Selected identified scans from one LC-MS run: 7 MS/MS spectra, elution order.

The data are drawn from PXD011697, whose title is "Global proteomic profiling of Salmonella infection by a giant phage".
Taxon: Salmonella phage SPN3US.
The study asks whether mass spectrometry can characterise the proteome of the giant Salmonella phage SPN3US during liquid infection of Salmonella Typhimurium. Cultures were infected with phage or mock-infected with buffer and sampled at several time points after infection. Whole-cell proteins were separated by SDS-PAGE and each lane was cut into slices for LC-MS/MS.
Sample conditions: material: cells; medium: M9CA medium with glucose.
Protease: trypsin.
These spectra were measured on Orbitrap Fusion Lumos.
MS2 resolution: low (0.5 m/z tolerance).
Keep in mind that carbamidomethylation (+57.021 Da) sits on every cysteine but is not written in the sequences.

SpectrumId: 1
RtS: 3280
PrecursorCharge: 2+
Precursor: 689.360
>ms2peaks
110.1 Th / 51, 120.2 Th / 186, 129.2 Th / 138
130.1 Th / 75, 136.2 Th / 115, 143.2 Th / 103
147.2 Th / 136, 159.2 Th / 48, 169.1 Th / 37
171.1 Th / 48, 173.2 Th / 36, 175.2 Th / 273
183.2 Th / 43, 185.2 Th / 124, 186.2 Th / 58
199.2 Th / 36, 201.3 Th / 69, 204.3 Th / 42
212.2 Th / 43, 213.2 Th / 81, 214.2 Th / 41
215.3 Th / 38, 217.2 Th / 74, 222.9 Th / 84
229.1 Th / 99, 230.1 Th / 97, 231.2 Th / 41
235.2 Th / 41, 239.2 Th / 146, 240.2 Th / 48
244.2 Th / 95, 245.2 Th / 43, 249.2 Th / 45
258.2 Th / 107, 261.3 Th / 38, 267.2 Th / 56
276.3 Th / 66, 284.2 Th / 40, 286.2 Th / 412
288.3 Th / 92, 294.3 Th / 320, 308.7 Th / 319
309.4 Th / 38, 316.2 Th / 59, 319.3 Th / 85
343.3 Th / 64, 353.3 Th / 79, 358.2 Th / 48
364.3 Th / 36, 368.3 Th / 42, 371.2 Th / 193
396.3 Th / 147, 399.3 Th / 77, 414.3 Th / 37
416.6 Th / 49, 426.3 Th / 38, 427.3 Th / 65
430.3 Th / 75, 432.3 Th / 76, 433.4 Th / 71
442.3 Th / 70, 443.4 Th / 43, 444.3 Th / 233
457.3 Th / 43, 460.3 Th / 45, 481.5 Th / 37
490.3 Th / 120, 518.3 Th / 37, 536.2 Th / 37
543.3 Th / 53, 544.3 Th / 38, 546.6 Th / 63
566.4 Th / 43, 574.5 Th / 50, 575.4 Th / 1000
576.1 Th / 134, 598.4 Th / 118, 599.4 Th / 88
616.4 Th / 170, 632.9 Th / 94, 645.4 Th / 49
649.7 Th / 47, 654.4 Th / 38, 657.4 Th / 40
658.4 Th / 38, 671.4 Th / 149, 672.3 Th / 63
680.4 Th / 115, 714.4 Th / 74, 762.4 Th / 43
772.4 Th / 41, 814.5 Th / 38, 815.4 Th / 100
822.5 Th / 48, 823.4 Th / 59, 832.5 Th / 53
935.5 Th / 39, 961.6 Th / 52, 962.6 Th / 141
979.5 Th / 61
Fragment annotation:
ion	m/z
y1	175.2
y3	444.3
y5	616.4
y7	832.5
y8	979.5
y8^2	490.3
y10^2	575.4
y11^2	632.9
b2	229.1
b3	286.2
b4	399.3
b7	762.4
y3-H2O	426.3
y3-NH3	427.3
y5-H2O	598.4
y6-NH3	714.4
y7-H2O	814.5
y7-NH3	815.4
y8-H2O	961.6
y8-NH3	962.6
a3	258.2
a4	371.2
a5	518.3
precursor-H2O^2	680.4
imm F	120.2
Proposed peptide: IDGIFTDGDLRR
How sure: very strong
Next best: none
Chemical formula: C59H96N18O20
Calculated monoisotopic mass: 1376.7048 Da
Bonds covered: 8 of 11
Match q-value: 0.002

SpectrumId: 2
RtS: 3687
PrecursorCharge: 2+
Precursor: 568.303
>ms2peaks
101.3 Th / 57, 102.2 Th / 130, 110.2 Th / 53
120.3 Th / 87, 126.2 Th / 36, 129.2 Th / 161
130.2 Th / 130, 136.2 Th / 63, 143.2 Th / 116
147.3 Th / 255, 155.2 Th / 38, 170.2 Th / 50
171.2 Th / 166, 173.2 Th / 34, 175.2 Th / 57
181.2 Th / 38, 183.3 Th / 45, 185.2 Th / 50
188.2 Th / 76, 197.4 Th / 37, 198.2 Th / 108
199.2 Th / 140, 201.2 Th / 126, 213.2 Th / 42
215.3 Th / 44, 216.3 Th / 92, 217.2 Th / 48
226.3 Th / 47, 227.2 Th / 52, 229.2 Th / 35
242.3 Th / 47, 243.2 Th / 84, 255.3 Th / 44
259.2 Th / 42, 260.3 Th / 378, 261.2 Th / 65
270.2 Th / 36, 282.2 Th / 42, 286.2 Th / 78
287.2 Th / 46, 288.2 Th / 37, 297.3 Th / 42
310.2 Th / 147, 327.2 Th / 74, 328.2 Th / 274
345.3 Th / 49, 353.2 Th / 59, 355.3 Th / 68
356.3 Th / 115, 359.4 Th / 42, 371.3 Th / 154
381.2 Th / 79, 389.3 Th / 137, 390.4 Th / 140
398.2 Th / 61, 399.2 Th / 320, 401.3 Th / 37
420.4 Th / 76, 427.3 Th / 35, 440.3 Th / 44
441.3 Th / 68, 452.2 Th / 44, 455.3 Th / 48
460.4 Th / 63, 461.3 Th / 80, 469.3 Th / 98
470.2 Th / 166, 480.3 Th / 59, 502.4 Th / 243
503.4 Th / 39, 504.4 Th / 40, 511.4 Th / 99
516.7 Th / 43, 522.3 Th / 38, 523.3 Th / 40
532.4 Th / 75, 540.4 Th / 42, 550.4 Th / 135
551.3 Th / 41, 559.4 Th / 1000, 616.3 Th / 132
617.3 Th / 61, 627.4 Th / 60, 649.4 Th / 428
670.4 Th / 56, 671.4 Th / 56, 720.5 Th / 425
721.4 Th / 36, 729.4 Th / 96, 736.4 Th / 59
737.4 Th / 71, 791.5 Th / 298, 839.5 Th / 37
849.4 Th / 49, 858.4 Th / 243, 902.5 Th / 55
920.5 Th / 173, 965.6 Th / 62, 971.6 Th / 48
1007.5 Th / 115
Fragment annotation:
ion	m/z
y1	147.3
y2	260.3
y3	389.3
y4	502.4
y5	649.4
y6	720.5
y7	791.5
y8	920.5
y9	1007.5
b2	216.3
b3	345.3
y1-H2O	129.2
y2-H2O	242.3
y2-NH3	243.2
y3-H2O	371.3
y8-H2O	902.5
b2-H2O	198.2
b2-NH3	199.2
b3-H2O	327.2
b3-NH3	328.2
b4-H2O	398.2
b4-NH3	399.2
b5-H2O	469.3
b5-NH3	470.2
b6-H2O	616.3
b7-H2O	729.4
b8-H2O	858.4
b9-H2O	971.6
a2	188.2
precursor-H2O^2	559.4
imm F	120.3
y4 iso1	503.4
y6 iso1	721.4
Proposed peptide: QSEAAFLEIK
How sure: very strong
Next best: none
Chemical formula: C51H82N12O17
Calculated monoisotopic mass: 1134.5921 Da
Bonds covered: 9 of 9
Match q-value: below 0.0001

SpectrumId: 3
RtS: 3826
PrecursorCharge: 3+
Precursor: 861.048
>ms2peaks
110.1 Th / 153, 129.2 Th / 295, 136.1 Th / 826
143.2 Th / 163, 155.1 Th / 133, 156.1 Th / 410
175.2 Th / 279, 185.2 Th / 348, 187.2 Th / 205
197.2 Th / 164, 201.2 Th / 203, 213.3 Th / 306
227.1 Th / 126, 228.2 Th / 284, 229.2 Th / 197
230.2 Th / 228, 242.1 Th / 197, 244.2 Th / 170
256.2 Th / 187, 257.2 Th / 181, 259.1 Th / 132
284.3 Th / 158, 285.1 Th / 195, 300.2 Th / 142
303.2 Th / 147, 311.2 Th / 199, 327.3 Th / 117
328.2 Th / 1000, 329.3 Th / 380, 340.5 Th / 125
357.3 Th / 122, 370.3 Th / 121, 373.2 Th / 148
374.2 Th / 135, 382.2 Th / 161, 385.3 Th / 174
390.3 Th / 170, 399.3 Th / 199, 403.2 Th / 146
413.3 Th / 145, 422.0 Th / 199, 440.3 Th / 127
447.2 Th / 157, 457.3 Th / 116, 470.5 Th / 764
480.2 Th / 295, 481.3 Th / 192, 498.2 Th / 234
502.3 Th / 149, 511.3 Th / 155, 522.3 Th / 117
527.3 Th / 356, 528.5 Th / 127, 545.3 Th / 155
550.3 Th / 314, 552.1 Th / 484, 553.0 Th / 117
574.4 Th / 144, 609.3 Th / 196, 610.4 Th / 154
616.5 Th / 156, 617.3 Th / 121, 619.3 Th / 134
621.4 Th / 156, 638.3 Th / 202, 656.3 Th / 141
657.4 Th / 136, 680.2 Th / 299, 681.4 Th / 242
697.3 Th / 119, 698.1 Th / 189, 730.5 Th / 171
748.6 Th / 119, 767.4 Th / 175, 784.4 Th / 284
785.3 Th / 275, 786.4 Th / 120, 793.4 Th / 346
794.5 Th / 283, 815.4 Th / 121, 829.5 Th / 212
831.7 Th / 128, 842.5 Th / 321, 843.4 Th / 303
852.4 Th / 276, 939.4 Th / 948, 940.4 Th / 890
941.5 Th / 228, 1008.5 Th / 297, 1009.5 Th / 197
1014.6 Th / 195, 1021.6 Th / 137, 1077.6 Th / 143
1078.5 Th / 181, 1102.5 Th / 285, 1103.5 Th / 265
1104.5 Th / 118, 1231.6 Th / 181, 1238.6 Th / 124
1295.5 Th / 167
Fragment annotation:
ion	m/z
y1	156.1
y2	303.2
y3	390.3
y4	527.3
y5	656.3
y6	785.3
y7	842.5
y8	939.4
y8^2	470.5
y9	1102.5
y9^2	552.1
b2	143.2
b3	242.1
b4	370.3
b5	498.2
b9	1008.5
y2-H2O	285.1
y5-H2O	638.3
y6-H2O	767.4
imm H	110.1
imm Y	136.1
y4 iso1	528.5
y6 iso1	786.4
b9 iso1	1009.5
Proposed peptide: AAVQQYM(ox)AEVESGVYPGEEHSFH
How sure: very strong
Next best: none
Chemical formula: C113H161N29O39S
Calculated monoisotopic mass: 2580.1227 Da
Bonds covered: 14 of 22
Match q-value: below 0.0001

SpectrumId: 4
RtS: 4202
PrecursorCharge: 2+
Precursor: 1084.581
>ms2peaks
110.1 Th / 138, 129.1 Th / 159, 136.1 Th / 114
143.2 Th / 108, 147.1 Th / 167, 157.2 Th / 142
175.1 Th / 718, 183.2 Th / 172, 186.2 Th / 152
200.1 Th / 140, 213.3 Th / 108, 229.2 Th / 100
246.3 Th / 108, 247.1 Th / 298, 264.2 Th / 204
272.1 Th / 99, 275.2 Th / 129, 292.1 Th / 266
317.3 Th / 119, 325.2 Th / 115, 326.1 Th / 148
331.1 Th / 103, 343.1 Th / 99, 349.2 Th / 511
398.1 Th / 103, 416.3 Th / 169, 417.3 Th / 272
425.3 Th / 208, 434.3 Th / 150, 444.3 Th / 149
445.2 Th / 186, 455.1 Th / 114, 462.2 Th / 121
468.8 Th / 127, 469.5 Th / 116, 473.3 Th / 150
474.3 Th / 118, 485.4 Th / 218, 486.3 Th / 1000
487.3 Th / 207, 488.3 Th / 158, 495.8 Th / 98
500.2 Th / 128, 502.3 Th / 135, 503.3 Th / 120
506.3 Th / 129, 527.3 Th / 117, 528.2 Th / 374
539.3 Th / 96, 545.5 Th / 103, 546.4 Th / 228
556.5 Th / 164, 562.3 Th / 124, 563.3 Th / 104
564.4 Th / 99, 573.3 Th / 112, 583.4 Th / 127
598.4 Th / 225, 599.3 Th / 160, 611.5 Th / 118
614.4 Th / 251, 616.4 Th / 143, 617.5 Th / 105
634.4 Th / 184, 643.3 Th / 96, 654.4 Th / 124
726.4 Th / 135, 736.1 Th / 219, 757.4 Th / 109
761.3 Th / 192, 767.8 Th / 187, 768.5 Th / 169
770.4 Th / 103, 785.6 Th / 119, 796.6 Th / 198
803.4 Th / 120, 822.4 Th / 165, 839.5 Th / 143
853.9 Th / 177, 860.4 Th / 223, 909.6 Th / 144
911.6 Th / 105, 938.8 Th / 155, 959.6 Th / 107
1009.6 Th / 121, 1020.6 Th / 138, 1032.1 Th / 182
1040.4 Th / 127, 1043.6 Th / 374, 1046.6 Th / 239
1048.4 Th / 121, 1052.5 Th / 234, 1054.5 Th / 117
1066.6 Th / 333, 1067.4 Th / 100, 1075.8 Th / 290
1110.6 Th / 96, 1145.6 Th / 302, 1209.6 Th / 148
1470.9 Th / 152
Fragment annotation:
ion	m/z
y1	175.1
y4	486.3
y5	614.4
y7	860.4
y9	1110.6
y10	1209.6
y14^2	803.4
y18^2	1020.6
b2	292.1
b3	349.2
b4	462.2
b5	563.3
b6	634.4
b9	959.6
y2-H2O	272.1
b2-NH3	275.2
b3-H2O	331.1
b4-NH3	445.2
b6-H2O	616.4
a2	264.2
a4	434.3
precursor-H2O^2	1075.8
imm H	110.1
imm Y	136.1
y4 iso1	487.3
Proposed peptide: QYGITAPIDVHLM(ox)VKPVDR
How sure: very strong
Next best: none
Chemical formula: C97H158N26O28S
Calculated monoisotopic mass: 2167.1460 Da
Bonds covered: 12 of 18
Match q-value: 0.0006

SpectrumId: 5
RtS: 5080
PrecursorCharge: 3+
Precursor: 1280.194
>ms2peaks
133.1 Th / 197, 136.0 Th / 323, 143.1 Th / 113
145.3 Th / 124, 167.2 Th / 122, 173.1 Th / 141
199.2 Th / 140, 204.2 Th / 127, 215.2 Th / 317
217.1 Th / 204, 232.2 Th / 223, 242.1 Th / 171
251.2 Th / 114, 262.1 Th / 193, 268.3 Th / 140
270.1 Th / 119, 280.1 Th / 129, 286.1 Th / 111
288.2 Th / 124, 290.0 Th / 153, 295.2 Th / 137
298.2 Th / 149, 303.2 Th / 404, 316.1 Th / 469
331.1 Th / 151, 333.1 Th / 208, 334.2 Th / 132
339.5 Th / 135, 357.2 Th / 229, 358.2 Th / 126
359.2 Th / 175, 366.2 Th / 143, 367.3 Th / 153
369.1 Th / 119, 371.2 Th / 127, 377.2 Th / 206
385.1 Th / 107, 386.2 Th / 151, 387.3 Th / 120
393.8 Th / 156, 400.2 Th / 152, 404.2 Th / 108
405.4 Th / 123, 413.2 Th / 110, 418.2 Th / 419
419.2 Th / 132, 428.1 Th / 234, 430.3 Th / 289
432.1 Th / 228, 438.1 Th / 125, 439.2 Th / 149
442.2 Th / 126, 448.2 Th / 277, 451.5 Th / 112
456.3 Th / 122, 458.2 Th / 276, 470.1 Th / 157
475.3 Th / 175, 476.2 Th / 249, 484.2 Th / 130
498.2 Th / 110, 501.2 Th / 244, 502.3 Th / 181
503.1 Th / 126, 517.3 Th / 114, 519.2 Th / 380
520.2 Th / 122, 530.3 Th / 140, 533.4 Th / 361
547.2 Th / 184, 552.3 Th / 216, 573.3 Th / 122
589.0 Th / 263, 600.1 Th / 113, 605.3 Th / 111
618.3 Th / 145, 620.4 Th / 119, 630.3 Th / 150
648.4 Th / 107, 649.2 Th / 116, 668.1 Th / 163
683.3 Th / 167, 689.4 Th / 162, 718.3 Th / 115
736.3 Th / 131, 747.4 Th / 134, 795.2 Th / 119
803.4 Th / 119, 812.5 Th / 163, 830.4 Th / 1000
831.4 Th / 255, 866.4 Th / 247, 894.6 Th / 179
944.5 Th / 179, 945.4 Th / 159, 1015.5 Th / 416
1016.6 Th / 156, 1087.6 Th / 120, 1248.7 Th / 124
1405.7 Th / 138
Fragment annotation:
ion	m/z
y2	262.1
y3	418.2
y4	533.4
y7	830.4
y8	944.5
y9	1015.5
b2	215.2
b3	316.1
b4	476.2
b5	547.2
b6	618.3
b7	747.4
y3-H2O	400.2
b4-H2O	458.2
a3	288.2
a8	866.4
imm Y	136.0
y3 iso1	419.2
y7 iso1	831.4
y9 iso1	1016.6
Proposed peptide: VDTCAAEFATDTAYMYSTYEDECEANPSIDRDK
How sure: strong
Next best: none
Chemical formula: C160H236N40O64S3
Calculated monoisotopic mass: 3837.5604 Da
Bonds covered: 12 of 32
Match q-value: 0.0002

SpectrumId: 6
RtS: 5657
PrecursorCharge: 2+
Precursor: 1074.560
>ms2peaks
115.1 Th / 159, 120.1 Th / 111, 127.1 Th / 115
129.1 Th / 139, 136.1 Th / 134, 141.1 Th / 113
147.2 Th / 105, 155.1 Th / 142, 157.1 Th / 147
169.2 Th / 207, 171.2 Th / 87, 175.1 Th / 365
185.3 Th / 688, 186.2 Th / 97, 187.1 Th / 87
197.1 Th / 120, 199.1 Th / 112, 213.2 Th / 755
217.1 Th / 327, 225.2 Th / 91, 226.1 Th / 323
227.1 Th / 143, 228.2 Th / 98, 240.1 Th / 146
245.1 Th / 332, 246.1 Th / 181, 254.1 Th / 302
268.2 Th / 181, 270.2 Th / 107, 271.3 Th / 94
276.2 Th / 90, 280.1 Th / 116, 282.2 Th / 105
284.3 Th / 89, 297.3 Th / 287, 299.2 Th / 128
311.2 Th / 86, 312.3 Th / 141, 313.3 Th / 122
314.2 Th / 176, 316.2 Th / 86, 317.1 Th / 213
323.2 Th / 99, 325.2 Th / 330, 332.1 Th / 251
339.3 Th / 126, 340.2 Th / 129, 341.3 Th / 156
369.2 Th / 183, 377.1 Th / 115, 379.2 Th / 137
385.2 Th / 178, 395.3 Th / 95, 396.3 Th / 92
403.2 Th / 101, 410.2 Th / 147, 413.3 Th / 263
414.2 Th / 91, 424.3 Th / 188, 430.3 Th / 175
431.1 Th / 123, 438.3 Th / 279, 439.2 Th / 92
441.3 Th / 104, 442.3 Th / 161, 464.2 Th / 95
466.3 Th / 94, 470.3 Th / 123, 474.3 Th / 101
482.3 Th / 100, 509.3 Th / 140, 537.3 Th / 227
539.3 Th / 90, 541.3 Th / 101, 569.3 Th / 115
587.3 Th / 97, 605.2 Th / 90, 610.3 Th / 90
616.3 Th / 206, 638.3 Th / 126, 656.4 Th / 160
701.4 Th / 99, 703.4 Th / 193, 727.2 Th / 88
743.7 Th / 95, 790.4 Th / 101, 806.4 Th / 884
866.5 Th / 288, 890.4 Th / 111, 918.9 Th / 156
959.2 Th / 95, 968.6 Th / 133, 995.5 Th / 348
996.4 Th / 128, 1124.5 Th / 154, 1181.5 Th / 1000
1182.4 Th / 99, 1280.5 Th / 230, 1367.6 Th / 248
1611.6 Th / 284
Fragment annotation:
ion	m/z
y1	175.1
y2	246.1
y3	317.1
y4	430.3
y6	703.4
y7	866.5
y8	995.5
y9	1124.5
y10	1181.5
y11	1280.5
y12	1367.6
y14	1611.6
y14^2	806.4
y16^2	890.4
y17^2	918.9
y18^2	968.6
b2	213.2
b3	312.3
b4	369.2
b5	466.3
b6	537.3
y1-H2O	157.1
y3-H2O	299.2
y4-NH3	413.3
a2	185.3
a3	284.3
a4	341.3
a5	438.3
a6	509.3
y5 or b7-H2O	616.3
imm F	120.1
imm Y	136.1
y4-NH3 iso1	414.2
y8 iso1	996.4
y10 iso1	1182.4
Proposed peptide: IVVGPAPFSVGEEYSWLAAR
How sure: very strong
Next best: none
Chemical formula: C101H150N24O28
Calculated monoisotopic mass: 2147.1051 Da
Bonds covered: 16 of 19
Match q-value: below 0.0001

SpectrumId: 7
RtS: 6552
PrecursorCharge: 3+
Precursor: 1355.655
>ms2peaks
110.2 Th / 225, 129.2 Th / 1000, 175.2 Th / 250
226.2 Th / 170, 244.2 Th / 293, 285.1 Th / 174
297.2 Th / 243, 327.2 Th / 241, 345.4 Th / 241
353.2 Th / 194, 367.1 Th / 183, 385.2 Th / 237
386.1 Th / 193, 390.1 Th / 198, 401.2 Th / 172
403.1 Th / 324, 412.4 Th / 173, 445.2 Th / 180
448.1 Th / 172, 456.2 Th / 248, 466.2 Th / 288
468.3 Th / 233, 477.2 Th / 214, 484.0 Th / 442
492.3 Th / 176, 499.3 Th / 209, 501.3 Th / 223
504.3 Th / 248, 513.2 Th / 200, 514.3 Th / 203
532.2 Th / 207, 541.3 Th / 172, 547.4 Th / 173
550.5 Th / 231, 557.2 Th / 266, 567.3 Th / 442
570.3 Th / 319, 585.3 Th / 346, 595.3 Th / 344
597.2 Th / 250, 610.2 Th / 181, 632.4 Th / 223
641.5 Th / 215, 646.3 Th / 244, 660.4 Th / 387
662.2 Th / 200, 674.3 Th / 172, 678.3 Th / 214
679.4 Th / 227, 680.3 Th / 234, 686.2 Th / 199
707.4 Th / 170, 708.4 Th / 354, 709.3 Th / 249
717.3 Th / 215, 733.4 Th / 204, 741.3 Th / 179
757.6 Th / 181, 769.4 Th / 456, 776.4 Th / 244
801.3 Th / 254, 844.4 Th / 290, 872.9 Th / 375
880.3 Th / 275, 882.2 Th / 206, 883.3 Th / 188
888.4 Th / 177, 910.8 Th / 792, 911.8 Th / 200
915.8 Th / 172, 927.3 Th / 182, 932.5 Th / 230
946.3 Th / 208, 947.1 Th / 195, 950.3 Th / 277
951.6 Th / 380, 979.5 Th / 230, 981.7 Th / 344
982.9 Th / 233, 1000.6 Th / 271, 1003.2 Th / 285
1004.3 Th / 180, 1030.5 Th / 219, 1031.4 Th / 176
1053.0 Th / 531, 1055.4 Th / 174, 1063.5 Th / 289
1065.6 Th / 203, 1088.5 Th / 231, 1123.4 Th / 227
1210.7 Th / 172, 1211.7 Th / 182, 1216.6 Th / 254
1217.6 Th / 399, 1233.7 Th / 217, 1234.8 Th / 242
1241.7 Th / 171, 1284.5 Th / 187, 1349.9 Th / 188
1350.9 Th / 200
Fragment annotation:
ion	m/z
y1	175.2
y3	466.2
y4	595.3
y5	708.4
y8	1063.5
y9	1210.7
y14^2	910.8
y16^2	981.7
b5	513.2
b6	660.4
b11	1216.6
y7-H2O	932.5
precursor-H2O^3	1349.9
imm H	110.2
Proposed peptide: TDKPAFSFQGHPEASPGPHDAAPLFDHFIELIEQYR
How sure: very strong
Next best: none
Chemical formula: C187H266N48O55
Calculated monoisotopic mass: 4063.9493 Da
Bonds covered: 11 of 35
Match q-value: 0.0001